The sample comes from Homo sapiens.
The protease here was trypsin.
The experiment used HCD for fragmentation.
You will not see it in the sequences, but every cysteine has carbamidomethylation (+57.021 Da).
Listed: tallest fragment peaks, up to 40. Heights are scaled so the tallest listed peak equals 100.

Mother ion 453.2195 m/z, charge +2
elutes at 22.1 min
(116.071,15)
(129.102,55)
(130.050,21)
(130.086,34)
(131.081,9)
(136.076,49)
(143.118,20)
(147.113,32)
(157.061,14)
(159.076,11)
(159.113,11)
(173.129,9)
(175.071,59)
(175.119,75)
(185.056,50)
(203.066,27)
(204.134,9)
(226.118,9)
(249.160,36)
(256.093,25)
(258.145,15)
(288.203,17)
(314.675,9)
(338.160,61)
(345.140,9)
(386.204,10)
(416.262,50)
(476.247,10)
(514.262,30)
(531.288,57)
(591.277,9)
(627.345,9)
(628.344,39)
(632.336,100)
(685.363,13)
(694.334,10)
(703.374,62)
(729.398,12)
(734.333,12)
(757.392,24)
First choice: DSATN[Deamidated]QIR
Chance of being right: 0.90
Close rivals: DSATNQ[Deamidated]IR - 0.10
PTMs: deamidation on N5 | Monoisotopic mass: 904.4250 Da | Mass error: -0.6 ppm | Bonds covered: 6 of 7 | Species: Homo sapiens | Measured neutral mass: 904.424 Da | Order not shown by the fragments: D1-S2
Assignments (top candidate): int SA-CO 131.081 | int SA 159.076 | a_2 175.071 | y_1 175.119 | b_2-H2O 185.056 | b_2 203.066 | b_3-H2O 256.093 | y_2 288.203 | int TN[Deamidated]Q 345.140 | y_3 416.262 | y_4-NH3 514.262 | y_4 531.288 | y_5 632.336 | y_6-H2O 685.363 | y_6 703.374